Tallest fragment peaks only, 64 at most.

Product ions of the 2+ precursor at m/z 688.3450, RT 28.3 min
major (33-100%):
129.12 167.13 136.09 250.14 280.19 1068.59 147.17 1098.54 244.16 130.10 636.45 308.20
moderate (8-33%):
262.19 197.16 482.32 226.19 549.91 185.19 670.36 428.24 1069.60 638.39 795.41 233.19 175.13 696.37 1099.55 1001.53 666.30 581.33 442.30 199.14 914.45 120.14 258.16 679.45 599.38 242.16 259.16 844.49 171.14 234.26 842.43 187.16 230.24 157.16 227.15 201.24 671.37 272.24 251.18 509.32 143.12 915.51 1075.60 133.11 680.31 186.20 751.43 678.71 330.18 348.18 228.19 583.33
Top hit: H[+57.0215]LTTGEVVGYDK
Est. probability: 50%
Alternatives: [+57.0215]-HLTTGEVVGYDK (confidence 10%); anything else (confidence 40%)
Same sequence; the site is what is uncertain.
Marked peaks, taking the likeliest candidate: y1-H2O = 129.12, Y immonium = 136.09, y1 = 147.17, a1 = 167.13, y2-H2O = 244.16, y2 = 262.19, a2 = 280.19, b2 = 308.20, y4 = 482.32, y5 = 581.33, precursor-H2O++ = 679.45, b6 = 696.37, b7 = 795.41, y10 = 1068.59, y10 iso1 = 1069.60

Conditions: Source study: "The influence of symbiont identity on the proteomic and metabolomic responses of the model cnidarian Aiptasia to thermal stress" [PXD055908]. The sample originates from Exaiptasia diaphana. Sample conditions: material: host tissue fraction (symbionts removed). Enzymatic digestion was performed using trypsin. Instrument = Orbitrap Fusion Lumos; fragmentation = HCD. Expect fragment mass errors of up to 0.5 m/z.